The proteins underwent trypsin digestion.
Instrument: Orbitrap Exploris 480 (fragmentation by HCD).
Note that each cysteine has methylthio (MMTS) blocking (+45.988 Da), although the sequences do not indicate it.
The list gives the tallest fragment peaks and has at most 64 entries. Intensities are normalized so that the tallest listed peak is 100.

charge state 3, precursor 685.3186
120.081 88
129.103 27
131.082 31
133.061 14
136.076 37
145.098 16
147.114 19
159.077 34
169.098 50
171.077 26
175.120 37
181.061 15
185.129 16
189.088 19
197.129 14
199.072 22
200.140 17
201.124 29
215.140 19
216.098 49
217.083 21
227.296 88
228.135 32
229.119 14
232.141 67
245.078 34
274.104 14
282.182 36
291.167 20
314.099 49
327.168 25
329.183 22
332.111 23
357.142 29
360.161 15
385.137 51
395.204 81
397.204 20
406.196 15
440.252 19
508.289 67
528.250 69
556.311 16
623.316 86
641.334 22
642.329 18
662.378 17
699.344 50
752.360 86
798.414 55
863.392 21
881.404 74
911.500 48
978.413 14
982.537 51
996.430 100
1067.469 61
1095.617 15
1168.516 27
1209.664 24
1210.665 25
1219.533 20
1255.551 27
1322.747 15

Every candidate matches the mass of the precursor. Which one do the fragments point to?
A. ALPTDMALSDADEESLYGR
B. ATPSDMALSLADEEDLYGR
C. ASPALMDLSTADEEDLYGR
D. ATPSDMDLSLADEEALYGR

Answer: C
Matched b and y ions: 6 for A, 9 for B, 14 for C and 4 for D.

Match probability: 0.99
Fragment assignments: 131.08: a(2), 136.08: imm(Y), 159.08: b(2), 169.10: internal PA, 171.08: internal ST-H2O, 175.12: y(1), 185.13: internal AL, 189.09: internal ST, 201.12: internal LS, 217.08: internal DE-CO, 228.14: a(3), 229.12: internal DL, 232.14: y(2), 245.08: internal DE, 282.18: internal PAL, 327.17: b(4), 360.16: internal LMD, 395.20: y(3), 440.25: b(5), 508.29: y(4), 528.25: internal PALMD, 623.32: y(5), 641.33: internal PALMDL, 752.36: y(6), 863.39: y(7)-H2O, 881.40: y(7), 978.41: y(8)-H2O, 996.43: y(8), 1067.47: y(9), 1168.52: y(10), 1255.55: y(11)